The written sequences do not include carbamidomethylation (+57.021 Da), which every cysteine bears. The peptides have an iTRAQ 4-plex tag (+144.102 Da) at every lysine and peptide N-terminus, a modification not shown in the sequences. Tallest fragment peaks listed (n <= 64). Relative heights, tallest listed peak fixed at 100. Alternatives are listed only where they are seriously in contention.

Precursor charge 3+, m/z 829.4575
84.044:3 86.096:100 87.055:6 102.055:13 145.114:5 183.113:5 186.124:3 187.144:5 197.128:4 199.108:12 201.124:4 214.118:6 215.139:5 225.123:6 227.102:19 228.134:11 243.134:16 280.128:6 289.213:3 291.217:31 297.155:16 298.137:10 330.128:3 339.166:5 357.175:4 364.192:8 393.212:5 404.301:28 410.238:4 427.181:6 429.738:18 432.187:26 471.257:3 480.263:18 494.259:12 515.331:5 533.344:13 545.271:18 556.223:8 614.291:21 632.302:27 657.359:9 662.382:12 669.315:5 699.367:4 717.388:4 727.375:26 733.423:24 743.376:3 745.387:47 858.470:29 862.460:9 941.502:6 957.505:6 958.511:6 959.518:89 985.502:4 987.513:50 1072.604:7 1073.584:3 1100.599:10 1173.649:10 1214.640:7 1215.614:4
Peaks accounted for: 291.217 y1, 404.301 y2, 533.344 y3, 662.382 y4, 733.423 y5, 862.460 y6, 959.518 y7, 480.263 y7++, 1072.604 y8, 1173.649 y9, 432.187 b3, 545.271 b4, 632.302 b5, 745.387 b6, 858.470 b7, 987.513 b8, 1100.599 b9, 1214.640 b10, 515.331 y3-H2O, 941.502 y7-H2O, 471.257 y7-H2O++, 614.291 b5-H2O, 727.375 b6-H2O, 717.388 a6, 183.113 int IS-H2O, 186.124 int NV-CO, 187.144 int TL-CO, 197.128 int TL-H2O, 199.108 int PE-CO, 201.124 int IS, 214.118 int NV, 215.139 int TL, 225.123 int LE-H2O, 227.102 int PE, 228.134 int LN, 243.134 int LE, 330.128 int EAE, 339.166 int ELN-H2O, 357.175 int ELN, 427.181 int PEAE, 556.223 int PEAEE, 669.315 int PEAEEL, 84.044 immonium E-H2O, 86.096 immonium L/I, 87.055 immonium N, 102.055 immonium E
Assignment: DGDISILELNVTLPEAEELK [confident]
Mods: only the fixed ones | Molecular formula: C104[13C]6H184N24[15N]2O38 | Calculated mass: 2485.3407 Da | Precursor mass error: +4.0 ppm | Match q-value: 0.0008 | Precursor neutral mass: 2485.351 Da

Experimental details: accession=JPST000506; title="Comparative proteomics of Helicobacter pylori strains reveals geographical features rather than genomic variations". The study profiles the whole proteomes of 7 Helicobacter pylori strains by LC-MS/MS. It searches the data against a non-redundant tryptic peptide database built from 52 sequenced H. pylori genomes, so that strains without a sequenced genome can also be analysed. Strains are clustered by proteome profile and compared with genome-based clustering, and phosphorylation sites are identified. The protease here was trypsin.